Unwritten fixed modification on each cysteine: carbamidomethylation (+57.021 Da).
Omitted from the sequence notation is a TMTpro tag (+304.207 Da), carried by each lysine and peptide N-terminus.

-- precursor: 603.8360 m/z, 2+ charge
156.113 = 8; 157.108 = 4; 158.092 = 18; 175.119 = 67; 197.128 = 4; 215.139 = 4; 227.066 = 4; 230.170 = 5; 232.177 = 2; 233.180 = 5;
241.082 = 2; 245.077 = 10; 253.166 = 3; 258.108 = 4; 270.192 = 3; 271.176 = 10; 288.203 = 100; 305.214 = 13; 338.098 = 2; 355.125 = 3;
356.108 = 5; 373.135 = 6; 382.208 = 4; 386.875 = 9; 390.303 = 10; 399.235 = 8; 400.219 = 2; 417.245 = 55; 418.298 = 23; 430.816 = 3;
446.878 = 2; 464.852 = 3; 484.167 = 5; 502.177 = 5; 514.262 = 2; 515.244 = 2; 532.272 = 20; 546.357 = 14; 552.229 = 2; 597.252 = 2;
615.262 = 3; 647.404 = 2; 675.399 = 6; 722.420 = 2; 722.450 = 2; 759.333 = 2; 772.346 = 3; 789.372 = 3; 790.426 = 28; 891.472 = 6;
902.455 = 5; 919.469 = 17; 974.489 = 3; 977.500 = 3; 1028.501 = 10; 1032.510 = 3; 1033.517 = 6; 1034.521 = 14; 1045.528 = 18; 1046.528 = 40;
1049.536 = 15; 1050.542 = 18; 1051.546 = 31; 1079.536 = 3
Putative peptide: LQEDEIR
ID confidence: 50%
Lower-ranked matches: LQEDELR 50%
Neutral mass: 1205.657 Da
Ions assigned (top candidate):
157.108	y1-H2O
158.092	y1-NH3
175.119	y1
227.066	internal ED-H2O
245.077	internal ED
258.108	internal QE
270.192	y2-H2O
271.176	y2-NH3
288.203	y2
305.214	intact tag
355.125	internal QED-H2O
373.135	internal QED
390.303	a1
399.235	y3-H2O
400.219	y3-NH3
417.245	y3
418.298	b1
502.177	internal QEDE
514.262	y4-H2O
515.244	y4-NH3
532.272	y4
546.357	b2
647.404	a3
675.399	b3
772.346	y6-NH3
789.372	y6
790.426	b4
891.472	a5
919.469	b5

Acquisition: Species of origin: Rattus norvegicus. Cleaved with trypsin. Instrument: Orbitrap Fusion (fragmentation by HCD).